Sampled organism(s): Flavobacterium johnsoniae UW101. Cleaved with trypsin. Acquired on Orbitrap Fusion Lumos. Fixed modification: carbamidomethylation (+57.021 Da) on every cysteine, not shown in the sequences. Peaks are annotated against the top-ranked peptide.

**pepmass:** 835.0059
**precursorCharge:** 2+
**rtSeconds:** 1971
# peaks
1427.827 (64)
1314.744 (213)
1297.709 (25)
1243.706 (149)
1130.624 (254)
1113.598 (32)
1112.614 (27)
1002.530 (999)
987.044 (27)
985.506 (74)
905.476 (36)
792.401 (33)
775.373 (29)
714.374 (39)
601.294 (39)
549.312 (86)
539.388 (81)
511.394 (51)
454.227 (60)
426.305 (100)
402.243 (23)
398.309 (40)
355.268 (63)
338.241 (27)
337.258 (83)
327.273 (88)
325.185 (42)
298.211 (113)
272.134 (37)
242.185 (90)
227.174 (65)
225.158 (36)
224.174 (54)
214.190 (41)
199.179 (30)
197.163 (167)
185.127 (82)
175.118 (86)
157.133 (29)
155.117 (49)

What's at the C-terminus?
R, arginine.

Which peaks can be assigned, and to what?
- y1 +R, 175.118
- y3 +IN, 402.243
- y4 +F, 549.312
- y6 +NE, 792.401
- y7 +L, 905.476
- y8 +P, 1002.530
- y9 +K, 1130.624
- y10 +L, 1243.706
- y11 +A, 1314.744
- y12 +I, 1427.827
- b2 +KL, 242.185
- b3 +I, 355.268
- b4 +A, 426.305
- b5 +L, 539.388
- y2-17, 272.134
- y6-17, 775.373
- y8-17, 985.506
- y9-18, 1112.614
- y9-17, 1113.598
- y11-17, 1297.709
- b2-18, 224.174
- b2-17, 225.158
- b3-18, 337.258
- b3-17, 338.241
- a2, 214.190
- a3, 327.273
- a4, 398.309
- a5, 511.394
- int IA-28, 157.133
- int IA, 185.127
- int LI-28, 199.179
- int LI, 227.174
- int LIA, 298.211
- int PLN, 325.185
- int PLNE, 454.227
- int PLNEF, 601.294
- int PLNEFI, 714.374

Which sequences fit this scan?
1. KLIALKPLNEFINR, almost certain